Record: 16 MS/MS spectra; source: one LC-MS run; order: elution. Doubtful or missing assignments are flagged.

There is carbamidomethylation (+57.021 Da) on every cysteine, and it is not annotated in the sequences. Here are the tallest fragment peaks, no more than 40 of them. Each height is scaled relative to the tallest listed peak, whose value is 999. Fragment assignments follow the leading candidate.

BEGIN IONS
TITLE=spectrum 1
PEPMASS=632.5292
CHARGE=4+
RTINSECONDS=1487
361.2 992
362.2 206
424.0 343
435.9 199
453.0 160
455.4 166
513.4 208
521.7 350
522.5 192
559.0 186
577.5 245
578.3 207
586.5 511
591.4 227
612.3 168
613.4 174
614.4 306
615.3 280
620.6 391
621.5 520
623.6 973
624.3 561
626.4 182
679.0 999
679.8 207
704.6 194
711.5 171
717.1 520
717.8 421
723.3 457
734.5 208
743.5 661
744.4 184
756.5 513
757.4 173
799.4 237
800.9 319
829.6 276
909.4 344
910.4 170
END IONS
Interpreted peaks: 361.2 y2 +WR; 577.5 y4 +TD; 424.0 y11^3; 743.5 y13^2 +ES; 800.9 y14^2 +D; 829.6 y15^2 +G; 704.6 y19^3; 756.5 b6; 435.9 b7^2 +N; 521.7 b9^2 +GD; 586.5 b10^2 +E; 723.3 b20^3; 734.5 y13-H2O^2; 362.2 y2 13C; 757.4 b6 13C
Ranked matches:
1. MERPLENGDESPDSQGHATDWR (prob. 0.90)
Modified residues: none | Precursor error: +1.9 ppm | Intensity explained: 41% | Stretches of unproven order: M1-R3, P4-E6, P12-A18, T19-D20, W21-R22

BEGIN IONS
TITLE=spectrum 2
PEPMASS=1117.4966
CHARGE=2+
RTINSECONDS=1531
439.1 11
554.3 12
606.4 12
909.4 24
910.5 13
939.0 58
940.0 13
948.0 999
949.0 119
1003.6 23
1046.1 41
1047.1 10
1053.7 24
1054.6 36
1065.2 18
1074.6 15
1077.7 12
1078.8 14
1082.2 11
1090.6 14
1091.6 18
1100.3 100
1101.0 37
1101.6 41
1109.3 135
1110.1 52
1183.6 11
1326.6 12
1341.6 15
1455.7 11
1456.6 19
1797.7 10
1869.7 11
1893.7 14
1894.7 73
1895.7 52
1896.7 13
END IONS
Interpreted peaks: 909.4 y8; 1109.3 b12; 910.5 y8 13C
Ranked matches:
1. SGPVPPEDDASGSESFQSNAQK (prob. 0.60)

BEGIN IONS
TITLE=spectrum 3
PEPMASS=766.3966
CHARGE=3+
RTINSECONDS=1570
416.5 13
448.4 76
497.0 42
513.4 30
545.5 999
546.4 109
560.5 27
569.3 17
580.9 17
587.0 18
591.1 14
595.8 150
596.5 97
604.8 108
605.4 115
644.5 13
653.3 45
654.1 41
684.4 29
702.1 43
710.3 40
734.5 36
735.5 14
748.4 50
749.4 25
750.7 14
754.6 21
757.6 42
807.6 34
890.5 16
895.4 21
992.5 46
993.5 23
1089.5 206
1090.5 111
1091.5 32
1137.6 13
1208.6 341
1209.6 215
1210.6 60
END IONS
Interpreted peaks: 895.4 y8; 448.4 y8^2; 992.5 y9 +P; 497.0 y9^2; 1089.5 y10 +P; 545.5 y10^2; 710.3 y14^2; 807.6 y16^2 +PP; 684.4 b6; 1137.6 b11; 1208.6 b12 +A; 604.8 b12^2; 653.3 b13^2 +P; 560.5 b11-H2O^2; 595.8 b12-H2O^2; 993.5 y9 13C; 1090.5 y10 13C; 1209.6 b12 13C
Ranked matches:
1. TRSEPLPPSATAPPPPGPM(ox)QPR (prob. 0.90)
Modified residues: oxidation on M19 | Precursor error: +2.0 ppm | Intensity explained: 75% | Stretches of unproven order: T1-L6, S9-T11, P15-R22

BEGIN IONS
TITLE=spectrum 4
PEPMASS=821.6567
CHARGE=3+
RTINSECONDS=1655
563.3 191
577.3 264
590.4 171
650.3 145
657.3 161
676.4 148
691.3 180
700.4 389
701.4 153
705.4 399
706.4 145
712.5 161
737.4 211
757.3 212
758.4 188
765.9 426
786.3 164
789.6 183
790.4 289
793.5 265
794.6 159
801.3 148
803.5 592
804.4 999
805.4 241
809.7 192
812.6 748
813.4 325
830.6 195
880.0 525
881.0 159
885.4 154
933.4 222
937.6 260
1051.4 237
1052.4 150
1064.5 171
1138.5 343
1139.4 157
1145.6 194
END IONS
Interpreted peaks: 590.4 y5; 705.4 y6 +D; 804.4 y7 +V; 933.4 y8 +E; 1064.5 y9 +M; 650.3 b5; 700.4 b11^2; 765.9 b12^2 +M; 830.6 b13^2 +E; 880.0 b14^2 +V; 937.6 b15^2 +D; 786.3 y7-H2O; 691.3 b11-H2O^2; 706.4 y6 13C; 805.4 y7 13C
Ranked matches:
1. HDHEMEDCDTEMEVDSSQLR (prob. 0.90)
Modified residues: only the fixed ones | Precursor error: +2.5 ppm | Intensity explained: 44% | Stretches of unproven order: H1-M5, E6-E11, S16-R20

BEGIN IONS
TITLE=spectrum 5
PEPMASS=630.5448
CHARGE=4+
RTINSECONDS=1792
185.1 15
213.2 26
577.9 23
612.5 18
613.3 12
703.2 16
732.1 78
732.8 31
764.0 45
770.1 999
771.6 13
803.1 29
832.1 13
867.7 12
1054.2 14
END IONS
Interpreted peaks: 732.1 y19^3; 803.1 y21^3 +VL; 213.2 b2 +LV; 770.1 y20^3 or y6
Ranked matches:
1. LVLSDEEASFESEQANKDHNEK (prob. 0.90)
Modified residues: none | Precursor error: +1.6 ppm | Intensity explained: 84% | Stretches of unproven order: S4-K22

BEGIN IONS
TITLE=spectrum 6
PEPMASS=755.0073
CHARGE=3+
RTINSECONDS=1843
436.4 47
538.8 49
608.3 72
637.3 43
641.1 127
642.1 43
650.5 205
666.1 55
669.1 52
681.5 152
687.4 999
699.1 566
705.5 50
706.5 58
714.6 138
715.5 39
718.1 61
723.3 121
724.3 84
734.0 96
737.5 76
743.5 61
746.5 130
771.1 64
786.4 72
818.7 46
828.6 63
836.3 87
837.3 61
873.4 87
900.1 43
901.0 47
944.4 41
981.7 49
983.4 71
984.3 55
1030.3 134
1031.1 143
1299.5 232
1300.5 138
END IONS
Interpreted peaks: 436.4 y3 +TCR; 608.3 y5 +GD; 723.3 y6 +D; 836.3 y7 +L; 983.4 y8 +M(ox); 746.5 y13^2; 900.1 y16^2 +GHL; 981.7 y17^2 +Y; 1030.3 y18^2 +P; 687.4 y18^3; 641.1 b12^2; 714.6 b13^2 +M(ox); 771.1 b14^2 +L; 828.6 b15^2 +D; 984.3 y8 13C
Ranked matches:
1. GFPYGHLHASNVM(ox)LDGDTCR (prob. 0.99)
Modified residues: oxidation on M13 | Precursor error: +2.4 ppm | Intensity explained: 46% | Stretches of unproven order: G1-F2, G5-L7, H8-V12, G16-D17, T18-R20

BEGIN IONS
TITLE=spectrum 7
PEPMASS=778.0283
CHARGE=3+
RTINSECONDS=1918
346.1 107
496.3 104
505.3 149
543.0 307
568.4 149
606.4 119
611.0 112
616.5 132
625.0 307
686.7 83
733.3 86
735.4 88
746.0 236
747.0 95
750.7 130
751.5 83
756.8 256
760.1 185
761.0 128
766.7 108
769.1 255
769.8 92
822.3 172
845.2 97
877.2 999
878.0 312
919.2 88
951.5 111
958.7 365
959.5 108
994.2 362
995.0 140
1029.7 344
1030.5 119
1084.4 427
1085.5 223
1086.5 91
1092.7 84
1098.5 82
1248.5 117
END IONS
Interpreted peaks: 496.3 y4; 611.0 y5 +D; 1084.4 y10; 543.0 y10^2; 760.1 y14^2; 877.2 y16^2 +PH; 958.7 y17^2 +Y; 994.2 y18^2 +A; 1029.7 y19^2 +A; 686.7 y19^3; 346.1 b3 +CNA; 568.4 b10^2; 1248.5 b11 +L; 625.0 b11^2; 919.2 b17^2; 1085.5 y10 13C
Ranked matches:
1. CNAAYPHLAHLPSAM(ox)ADSSFR (prob. 0.99)
Modified residues: oxidation on M15 | Precursor error: +4.5 ppm | Intensity explained: 57% | Stretches of unproven order: C1-N2, P6-H7, L8-H10, P12-A16, S18-R21

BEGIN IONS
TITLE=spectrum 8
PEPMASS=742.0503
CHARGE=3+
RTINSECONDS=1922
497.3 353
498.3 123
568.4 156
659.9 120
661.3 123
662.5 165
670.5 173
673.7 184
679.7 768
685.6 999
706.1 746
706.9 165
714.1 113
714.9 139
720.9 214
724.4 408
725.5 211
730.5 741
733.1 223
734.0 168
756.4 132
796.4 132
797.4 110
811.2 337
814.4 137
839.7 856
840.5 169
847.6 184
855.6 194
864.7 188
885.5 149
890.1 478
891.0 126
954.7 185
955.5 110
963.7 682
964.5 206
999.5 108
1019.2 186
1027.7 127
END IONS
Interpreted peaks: 497.3 y5; 568.4 y6 +A; 756.4 y8 +ST; 885.5 y9 +E; 662.5 y13^2; 706.1 y14^2 +S; 811.2 y16^2 +PI; 839.7 y17^2 +G; 890.1 y18^2 +T; 963.7 y19^2 +M(ox); 1027.7 y20^2 +Q; 685.6 y20^3; 814.4 b8; 670.5 b13^2; 864.7 b17^2; 796.4 b8-H2O; 855.6 b17-H2O^2; 498.3 y5 13C
Ranked matches:
1. GLQM(ox)TGPISTHSLESTAPPVGK (prob. 0.99)
Modified residues: oxidation on M4 | Precursor error: +3.8 ppm | Intensity explained: 55% | Stretches of unproven order: G1-L2, P7-I8, T10-L13, S15-T16, P18-K22

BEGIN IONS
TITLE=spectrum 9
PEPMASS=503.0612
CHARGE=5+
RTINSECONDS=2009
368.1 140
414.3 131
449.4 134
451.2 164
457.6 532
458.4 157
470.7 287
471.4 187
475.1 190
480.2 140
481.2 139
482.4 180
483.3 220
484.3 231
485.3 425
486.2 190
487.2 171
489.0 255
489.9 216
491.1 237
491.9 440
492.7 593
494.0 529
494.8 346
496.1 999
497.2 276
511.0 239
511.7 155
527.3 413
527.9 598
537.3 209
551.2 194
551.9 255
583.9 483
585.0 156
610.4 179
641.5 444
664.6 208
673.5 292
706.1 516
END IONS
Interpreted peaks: 537.3 y5; 673.5 y12^2; 527.3 b9^2; 583.9 b10^2 +L; 641.5 b11^2 +D; 706.1 b12^2 +E
Ranked matches:
1. DRPRSVNDLLDETSTFKPGHAR (prob. 0.90)
Modified residues: none | Precursor error: +2.8 ppm | Intensity explained: 20% | Stretches of unproven order: D1-L9, T13-K17, P18-R22

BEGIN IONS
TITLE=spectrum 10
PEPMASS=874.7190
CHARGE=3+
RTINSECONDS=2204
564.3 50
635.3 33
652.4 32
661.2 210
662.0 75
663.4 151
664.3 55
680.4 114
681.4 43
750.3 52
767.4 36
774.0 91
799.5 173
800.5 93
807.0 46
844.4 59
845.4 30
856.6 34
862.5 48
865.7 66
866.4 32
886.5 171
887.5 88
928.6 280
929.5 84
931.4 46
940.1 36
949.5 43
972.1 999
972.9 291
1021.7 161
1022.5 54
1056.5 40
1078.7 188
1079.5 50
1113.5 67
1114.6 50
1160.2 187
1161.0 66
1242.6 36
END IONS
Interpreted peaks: 928.6 y15^2; 972.1 y16^2 +S; 1021.7 y17^2 +V; 1078.7 y18^2 +N; 1160.2 y19^2 +Y; 774.0 y19^3; 680.4 b6; 767.4 b7 +S; 661.2 y5-H2O; 663.4 b6-NH3; 750.3 b7-NH3; 662.0 y5-H2O 13C; 664.3 b6-NH3 13C; 681.4 b6 13C
Ranked matches:
1. GFVYNVSPYM(ox)EYHPGGEDELM(ox)R (prob. 0.85)
Modified residues: oxidation on M10 and oxidation on M21 | Precursor error: +5.7 ppm | Intensity explained: 59% | Stretches of unproven order: G1-V3, P8-R22

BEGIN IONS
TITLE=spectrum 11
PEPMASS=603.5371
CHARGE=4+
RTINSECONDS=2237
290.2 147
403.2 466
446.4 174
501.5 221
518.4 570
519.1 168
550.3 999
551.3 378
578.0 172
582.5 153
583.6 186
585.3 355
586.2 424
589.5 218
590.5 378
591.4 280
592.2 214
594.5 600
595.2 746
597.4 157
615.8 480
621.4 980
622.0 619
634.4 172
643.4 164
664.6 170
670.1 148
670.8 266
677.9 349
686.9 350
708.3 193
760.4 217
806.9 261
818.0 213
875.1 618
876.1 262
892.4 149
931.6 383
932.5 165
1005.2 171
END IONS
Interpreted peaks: 290.2 y2 +DR; 403.2 y3 +I; 550.3 y4 +F; 892.4 y7 +DNL; 643.4 b12^2; 686.9 b13^2 +S; 818.0 b15^2 +FD; 875.1 b16^2 +N; 931.6 b17^2 +L; 621.4 b17^3; 1005.2 b18^2 +F; 708.3 b19^3 +I; 634.4 b12-H2O^2; 677.9 b13-H2O^2; 760.4 b14^2 or y6-NH3; 551.3 y4 13C
Ranked matches:
1. HRVSSQAEDTSSSFDNLFIDR (prob. 0.90)
Modified residues: none | Precursor error: +1.8 ppm | Intensity explained: 45% | Stretches of unproven order: H1-S12, D20-R21

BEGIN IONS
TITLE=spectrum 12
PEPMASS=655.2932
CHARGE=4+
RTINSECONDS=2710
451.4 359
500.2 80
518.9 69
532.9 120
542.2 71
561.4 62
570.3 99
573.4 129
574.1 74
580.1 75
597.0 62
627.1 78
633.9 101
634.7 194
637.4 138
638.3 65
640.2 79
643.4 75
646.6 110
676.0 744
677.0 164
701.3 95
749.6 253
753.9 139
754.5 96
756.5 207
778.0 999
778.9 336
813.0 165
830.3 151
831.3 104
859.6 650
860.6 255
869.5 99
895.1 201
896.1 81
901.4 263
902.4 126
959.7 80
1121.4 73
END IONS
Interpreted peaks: 627.1 y9^2; 676.0 y10^2 +P; 749.6 y11^2 +F; 500.2 y11^3; 778.0 y12^2 +G; 518.9 y12^3; 859.6 y13^2 +Y; 573.4 y13^3; 895.1 y14^2 +A; 597.0 y14^3; 959.7 y15^2 +E; 640.2 y15^3; 753.9 y18^3 +PLM; 570.3 b6; 701.3 b7 +M; 830.3 b8 +E; 901.4 b9 +A; 451.4 b9^2; 532.9 b10^2 +Y; 1121.4 b11 +G; 561.4 b11^2; 634.7 b12^2 +F; 542.2 a6; 831.3 b8 13C; 902.4 b9 13C
Ranked matches:
1. AGCAPLMEAYGFPWPEM(ox)LHCHK (prob. 0.90)
Modified residues: oxidation on M17 | Precursor error: +2.4 ppm | Intensity explained: 72% | Stretches of unproven order: A1-A4, P5-L6, W14-K22

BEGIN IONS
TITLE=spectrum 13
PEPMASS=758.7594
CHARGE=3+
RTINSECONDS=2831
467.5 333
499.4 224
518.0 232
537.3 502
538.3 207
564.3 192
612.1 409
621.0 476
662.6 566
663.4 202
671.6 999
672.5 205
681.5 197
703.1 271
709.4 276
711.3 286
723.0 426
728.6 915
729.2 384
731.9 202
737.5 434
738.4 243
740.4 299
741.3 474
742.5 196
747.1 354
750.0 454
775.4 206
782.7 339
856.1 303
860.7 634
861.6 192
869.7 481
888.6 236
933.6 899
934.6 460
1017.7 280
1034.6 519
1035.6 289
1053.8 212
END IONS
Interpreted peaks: 537.3 y5; 737.5 y7 +SL; 933.6 y9 +PV; 467.5 y9^2; 1034.6 y10 +T; 518.0 y10^2; 564.3 b10^2; 621.0 b11^2 +L; 671.6 b12^2 +T; 869.7 b16^2; 538.3 y5 13C; 738.4 y7 13C; 934.6 y9 13C; 1035.6 y10 13C
Ranked matches:
1. SQHLSNVLM(ox)TLTPVSLPPPVK (prob. 0.90)
Modified residues: oxidation on M9 | Precursor error: +4.8 ppm | Intensity explained: 42% | Stretches of unproven order: S1-T10, P13-V14, S15-L16, P17-K21

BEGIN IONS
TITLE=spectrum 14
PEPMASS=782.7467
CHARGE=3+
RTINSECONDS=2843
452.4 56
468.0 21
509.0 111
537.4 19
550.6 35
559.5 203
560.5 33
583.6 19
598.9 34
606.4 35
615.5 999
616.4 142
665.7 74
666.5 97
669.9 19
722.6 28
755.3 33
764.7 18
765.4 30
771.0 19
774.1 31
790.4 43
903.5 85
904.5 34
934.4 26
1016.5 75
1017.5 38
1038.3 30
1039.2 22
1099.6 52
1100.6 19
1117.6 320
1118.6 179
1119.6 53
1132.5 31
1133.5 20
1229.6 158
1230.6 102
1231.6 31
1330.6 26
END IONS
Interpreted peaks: 934.4 y8; 1132.5 y10 +PT; 1229.6 y11 +P; 615.5 y11^2; 1330.6 y12 +T; 665.7 y12^2; 722.6 y13^2 +I; 790.4 b7; 903.5 b8 +I; 452.4 b8^2; 1016.5 b9 +I; 509.0 b9^2; 1117.6 b10 +T; 559.5 b10^2; 755.3 b14^2; 1038.3 b19^2; 606.4 y11-H2O^2; 1099.6 b10-H2O; 598.9 b11-H2O^2; 904.5 b8 13C; 1100.6 b10-H2O 13C; 1118.6 b10 13C; 1133.5 y10 13C; 1230.6 y11 13C
Ranked matches:
1. HLDVPDIIITPPTPTGM(ox)M(ox)LPR (prob. 0.90)
Modified residues: oxidation on M17 and oxidation on M18 | Precursor error: +2.5 ppm | Intensity explained: 82% | Stretches of unproven order: H1-I7, P12-T13, T15-L19, P20-R21

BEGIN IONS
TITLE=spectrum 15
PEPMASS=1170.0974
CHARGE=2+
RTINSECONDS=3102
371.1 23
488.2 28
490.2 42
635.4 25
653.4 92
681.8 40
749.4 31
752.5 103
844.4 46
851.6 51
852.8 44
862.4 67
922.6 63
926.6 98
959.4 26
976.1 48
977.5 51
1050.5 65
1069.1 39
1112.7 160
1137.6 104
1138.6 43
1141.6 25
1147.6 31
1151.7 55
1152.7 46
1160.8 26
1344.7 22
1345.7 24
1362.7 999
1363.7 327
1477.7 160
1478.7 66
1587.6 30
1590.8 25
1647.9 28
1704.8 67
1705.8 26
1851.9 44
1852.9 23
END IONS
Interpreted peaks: 653.4 y5; 752.5 y6 +V; 851.6 y7 +V; 922.6 y8 +A; 1050.5 y10 +GA; 1137.6 y11 +S; 1362.7 y13 +PQ; 681.8 y13^2; 1477.7 y14 +D; 1590.8 y15 +I; 1647.9 y16 +G; 1704.8 y17 +G; 1851.9 y18 +F; 926.6 y18^2; 976.1 y19^2 +V; 1069.1 y20^2 +W; 1112.7 y21^2 +S; 488.2 b4; 749.4 b7 +FGG; 862.4 b8 +I; 977.5 b9 +D; 1587.6 b16; 1344.7 y13-H2O; 1345.7 y13-NH3; 371.1 b3-H2O; 844.4 b8-H2O; 959.4 b9-H2O; 1138.6 y11 13C; 1363.7 y13 13C; 1478.7 y14 13C; 1705.8 y17 13C; 1852.9 y18 13C
Ranked matches:
1. DSWVFGGIDPQSGAAVVHEIVR (prob. 0.99)
Modified residues: none | Precursor error: +4.1 ppm | Intensity explained: 91% | Stretches of unproven order: P10-Q11, G13-A14, H18-R22

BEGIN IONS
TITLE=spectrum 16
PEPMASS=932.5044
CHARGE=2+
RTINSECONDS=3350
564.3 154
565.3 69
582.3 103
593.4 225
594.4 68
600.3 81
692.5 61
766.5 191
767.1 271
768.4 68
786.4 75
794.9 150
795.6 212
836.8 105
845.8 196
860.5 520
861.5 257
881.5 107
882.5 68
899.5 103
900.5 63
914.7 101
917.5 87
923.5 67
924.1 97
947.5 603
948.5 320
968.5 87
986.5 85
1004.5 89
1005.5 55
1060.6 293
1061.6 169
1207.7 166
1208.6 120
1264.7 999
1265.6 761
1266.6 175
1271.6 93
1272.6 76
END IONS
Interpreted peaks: 593.4 y5; 692.5 y6 +V; 860.5 y8 +PA; 947.5 y9 +S; 1060.6 y10 +L; 1207.7 y11 +F; 1264.7 y12 +G; 766.5 y15^2 +PGI; 794.9 y16^2 +G; 845.8 y17^2 +T; 600.3 b7; 917.5 b10 +GFL; 1004.5 b11 +S; 1271.6 b14 +PAV; 582.3 b7-H2O; 786.4 b9-H2O; 899.5 b10-H2O; 986.5 b11-H2O; 923.5 prec-H2O^2; 594.4 y5 13C; 861.5 y8 13C; 900.5 b10-H2O 13C; 948.5 y9 13C; 1005.5 b11 13C; 1061.6 y10 13C; 1208.6 y11 13C; 1265.6 y12 13C; 1272.6 b14 13C
Ranked matches:
1. SSTGPGIGFLSPAVGTLFR (prob. 0.99)
Modified residues: none | Precursor error: +2.8 ppm | Intensity explained: 80% | Stretches of unproven order: P5-I7, P12-A13, G15-R19

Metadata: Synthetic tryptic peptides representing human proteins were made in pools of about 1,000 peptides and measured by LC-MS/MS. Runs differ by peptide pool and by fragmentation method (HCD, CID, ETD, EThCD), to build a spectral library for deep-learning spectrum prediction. Sample conditions: run type: standard; material: synthetic tryptic peptide pool. Acquisition details: instrument Orbitrap Fusion ETD, fragmentation CID. MS2 resolution: low (0.5 m/z tolerance). The sample consists of synthetic peptides.